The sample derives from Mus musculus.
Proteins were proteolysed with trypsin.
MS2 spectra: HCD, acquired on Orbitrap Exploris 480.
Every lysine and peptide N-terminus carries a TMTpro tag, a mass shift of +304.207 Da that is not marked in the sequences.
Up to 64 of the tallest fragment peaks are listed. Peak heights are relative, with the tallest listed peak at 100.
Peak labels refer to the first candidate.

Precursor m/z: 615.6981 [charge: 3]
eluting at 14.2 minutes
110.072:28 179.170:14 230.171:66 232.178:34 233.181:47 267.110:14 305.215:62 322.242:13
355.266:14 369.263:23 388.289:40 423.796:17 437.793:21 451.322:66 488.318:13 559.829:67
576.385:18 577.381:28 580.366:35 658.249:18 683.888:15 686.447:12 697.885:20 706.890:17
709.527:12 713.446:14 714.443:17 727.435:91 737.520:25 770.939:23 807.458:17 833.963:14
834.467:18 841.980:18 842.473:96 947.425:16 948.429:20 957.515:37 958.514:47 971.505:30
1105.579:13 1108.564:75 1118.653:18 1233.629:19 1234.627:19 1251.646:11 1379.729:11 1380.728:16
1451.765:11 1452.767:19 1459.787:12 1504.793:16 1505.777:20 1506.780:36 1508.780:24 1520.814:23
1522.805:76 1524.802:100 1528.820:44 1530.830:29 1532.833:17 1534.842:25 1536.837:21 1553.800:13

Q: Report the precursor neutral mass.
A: 1844.072 Da, i.e. (m/z − 1.00728) × 3.

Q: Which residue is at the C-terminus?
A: Lysine, symbol K.

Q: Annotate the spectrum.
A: 110.072 (immonium H), 305.215 (cleaved tag), 369.263 (b1++), 437.793 (b2++), 451.322 (y1), 559.829 (b4++), 580.366 (y2), 697.885 (b6++), 709.527 (a1), 727.435 (y3), 737.520 (b1), 971.505 (y5), 1108.564 (y6), 1118.653 (b4)

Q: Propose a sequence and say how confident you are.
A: {"KHEDFEK": "99%"}